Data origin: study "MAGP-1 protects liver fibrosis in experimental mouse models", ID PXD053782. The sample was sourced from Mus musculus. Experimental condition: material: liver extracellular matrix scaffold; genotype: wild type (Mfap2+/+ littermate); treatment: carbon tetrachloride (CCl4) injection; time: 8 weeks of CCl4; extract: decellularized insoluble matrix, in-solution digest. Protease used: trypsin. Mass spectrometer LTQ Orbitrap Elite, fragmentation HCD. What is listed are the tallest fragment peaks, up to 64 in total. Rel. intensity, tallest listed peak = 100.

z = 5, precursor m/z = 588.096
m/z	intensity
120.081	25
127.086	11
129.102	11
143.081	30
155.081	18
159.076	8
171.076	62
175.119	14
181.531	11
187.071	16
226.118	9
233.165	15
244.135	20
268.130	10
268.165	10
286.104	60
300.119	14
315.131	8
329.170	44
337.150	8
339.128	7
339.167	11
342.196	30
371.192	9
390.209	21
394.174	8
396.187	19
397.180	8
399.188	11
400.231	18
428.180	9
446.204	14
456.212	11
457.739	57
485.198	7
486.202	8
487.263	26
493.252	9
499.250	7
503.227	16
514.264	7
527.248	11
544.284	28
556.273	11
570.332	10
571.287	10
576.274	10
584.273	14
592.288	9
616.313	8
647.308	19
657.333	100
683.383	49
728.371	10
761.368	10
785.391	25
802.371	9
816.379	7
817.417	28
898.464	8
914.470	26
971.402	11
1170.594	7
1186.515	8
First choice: GPAGPIGPP[Oxidation]GPAGQP[Oxidation]GDKGEGGSP[Oxidation]GLP[Oxidation]GIAGPR (30%); else GPAGP[Oxidation]IGPPGPAGQP[Oxidation]GDKGEGGSP[Oxidation]GLP[Oxidation]GIAGPR (5%); else another sequence or form (65%)
The site of the modification is ambiguous.
Observed mass: 2935.444 Da
What each peak is under the best match:
120.081	25	?
127.086	11	a(2)
129.102	11	?
143.081	30	?
155.081	18	b(2)
159.076	8	?
171.076	62	?
175.119	14	y(1)
181.531	11	?
187.071	16	?
226.118	9	b(3)
233.165	15	?
244.135	20	?
268.130	10	?
268.165	10	?
286.104	60	?
300.119	14	?
315.131	8	?
329.170	44	?
337.150	8	?
339.128	7	?
339.167	11	?
342.196	30	y(7)^2+
371.192	9	?
390.209	21	?
394.174	8	?
396.187	19	?
397.180	8	?
399.188	11	?
400.231	18	y(4)
428.180	9	?
446.204	14	?
456.212	11	?
457.739	57	?
485.198	7	?
486.202	8	?
487.263	26	?
493.252	9	?
499.250	7	?
503.227	16	?
514.264	7	?
527.248	11	?
544.284	28	?
556.273	11	?
570.332	10	y(6)
571.287	10	?
576.274	10	?
584.273	14	?
592.288	9	?
616.313	8	?
647.308	19	?
657.333	100	?
683.383	49	y(7)
728.371	10	?
761.368	10	?
785.391	25	?
802.371	9	?
816.379	7	?
817.417	28	b(10)
898.464	8	?
914.470	26	b(11)
971.402	11	?
1170.594	7	b(14)
1186.515	8	?